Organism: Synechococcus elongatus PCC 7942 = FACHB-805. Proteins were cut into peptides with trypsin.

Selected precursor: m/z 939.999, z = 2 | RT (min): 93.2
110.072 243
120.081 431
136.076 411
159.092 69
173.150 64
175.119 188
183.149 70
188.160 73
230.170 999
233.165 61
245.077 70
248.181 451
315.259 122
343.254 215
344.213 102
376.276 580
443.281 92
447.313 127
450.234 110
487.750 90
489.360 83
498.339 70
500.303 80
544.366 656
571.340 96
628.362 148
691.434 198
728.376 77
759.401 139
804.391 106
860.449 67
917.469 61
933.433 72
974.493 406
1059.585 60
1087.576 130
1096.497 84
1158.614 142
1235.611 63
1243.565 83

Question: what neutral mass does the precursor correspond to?
1877.983 Da, the result of (m/z minus 1.00728) times 2.

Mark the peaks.
230.170,intact tag
376.276,y1
120.081,immonium F
136.076,immonium Y
343.254,b1
315.259,a1
804.391,b4
1096.497,b6
489.360,y2
1243.565,b7
933.433,b5
159.092,immonium W

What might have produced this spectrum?
* [+229.1629]-LWC[+57.0215]DEYFFLK[+229.1629] [high, 99%]
Likely co-fragmented peptide: [+229.1629]-NVGAGMTGGLAYFLDEDGQFPAK[+229.1629] [z=3] - b2 443.281, y2 447.313, b3 500.303, y3 544.366, b4 571.340, b5 628.362, y4 691.434, b6 759.401, b7 860.449, b8 917.469, b9 974.493, b10 1087.576, b11 1158.614, y9 1235.611